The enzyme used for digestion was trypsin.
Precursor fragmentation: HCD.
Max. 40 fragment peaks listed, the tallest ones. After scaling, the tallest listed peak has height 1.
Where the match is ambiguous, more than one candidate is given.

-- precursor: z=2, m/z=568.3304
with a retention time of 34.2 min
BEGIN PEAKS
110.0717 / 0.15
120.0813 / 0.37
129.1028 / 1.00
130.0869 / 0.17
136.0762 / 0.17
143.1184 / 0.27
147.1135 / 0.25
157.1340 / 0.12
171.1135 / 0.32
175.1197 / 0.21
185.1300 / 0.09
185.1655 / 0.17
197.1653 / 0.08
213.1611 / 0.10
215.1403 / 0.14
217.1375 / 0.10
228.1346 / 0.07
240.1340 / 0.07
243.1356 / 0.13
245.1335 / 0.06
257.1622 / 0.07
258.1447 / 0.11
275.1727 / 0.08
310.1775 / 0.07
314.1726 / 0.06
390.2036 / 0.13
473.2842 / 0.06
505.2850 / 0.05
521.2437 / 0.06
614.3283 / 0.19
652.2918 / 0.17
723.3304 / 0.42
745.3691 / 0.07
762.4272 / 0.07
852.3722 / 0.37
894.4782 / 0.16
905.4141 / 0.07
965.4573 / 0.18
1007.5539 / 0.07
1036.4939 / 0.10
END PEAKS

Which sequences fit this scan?
KLFEIMVQK (0.99)

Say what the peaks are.
y1 147.1135; y2 275.1727; y4 505.2850; y7 894.4782; y8 1007.5539; b6 762.4272; y1-H2O 129.1028; y1-NH3 130.0869; y2-H2O 257.1622; y2-NH3 258.1447; internal LFE 390.2036; internal FEIM 521.2437; imm(F) 120.0813

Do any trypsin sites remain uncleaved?
Number missed: 1, directly after K1.

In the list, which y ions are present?
y1, y2, y4, y7 and y8.

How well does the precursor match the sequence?
The m/z calculates to 568.3308, so the error is -0.8 ppm.